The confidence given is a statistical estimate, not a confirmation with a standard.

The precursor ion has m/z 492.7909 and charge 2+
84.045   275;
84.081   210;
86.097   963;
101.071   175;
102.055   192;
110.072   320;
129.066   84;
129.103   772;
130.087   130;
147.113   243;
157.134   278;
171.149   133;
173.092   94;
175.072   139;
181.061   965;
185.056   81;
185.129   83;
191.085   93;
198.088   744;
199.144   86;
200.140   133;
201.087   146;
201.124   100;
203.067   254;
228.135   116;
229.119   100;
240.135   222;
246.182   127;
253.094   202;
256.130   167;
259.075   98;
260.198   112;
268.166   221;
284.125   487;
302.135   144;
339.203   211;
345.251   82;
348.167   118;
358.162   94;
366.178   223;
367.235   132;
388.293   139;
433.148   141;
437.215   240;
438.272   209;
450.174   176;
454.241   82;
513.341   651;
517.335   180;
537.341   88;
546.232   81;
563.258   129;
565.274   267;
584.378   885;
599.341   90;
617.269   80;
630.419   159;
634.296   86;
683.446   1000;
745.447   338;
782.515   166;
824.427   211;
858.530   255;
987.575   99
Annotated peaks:
ion	m/z
y1 +K	147.113
y2 +V	246.182
y3 +V	345.251
y5 +PA	513.341
y6 +A	584.378
y7 +V	683.446
y8 +V	782.515
b2 +N[Deamidated]S	203.067
b3 +V	302.135
y1-H2O	129.103
y1-NH3	130.087
b2-H2O	185.056
b3-H2O	284.125
a2	175.072
int(APA)	240.135
int(VAP)	268.166
int(VAPA)	339.203
int(VVAP)	367.235
imm K-NH3	84.081
Suggested sequence: N[Deamidated]SVVAPAVVK
Estimated confidence: 99%
Modifications: deamidation on N1
Elemental formula: C44H77N11O14
Calculated monoisotopic mass: 983.5651 Da
Observed mass: 983.567 Da

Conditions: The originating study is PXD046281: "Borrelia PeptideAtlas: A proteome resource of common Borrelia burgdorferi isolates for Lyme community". This sample is of Borreliella burgdorferi origin. The sample: run type: fraction series; strain: B31-5A4; extract: total proteome, high pH reversed-phase fractionation; fraction: fraction 14.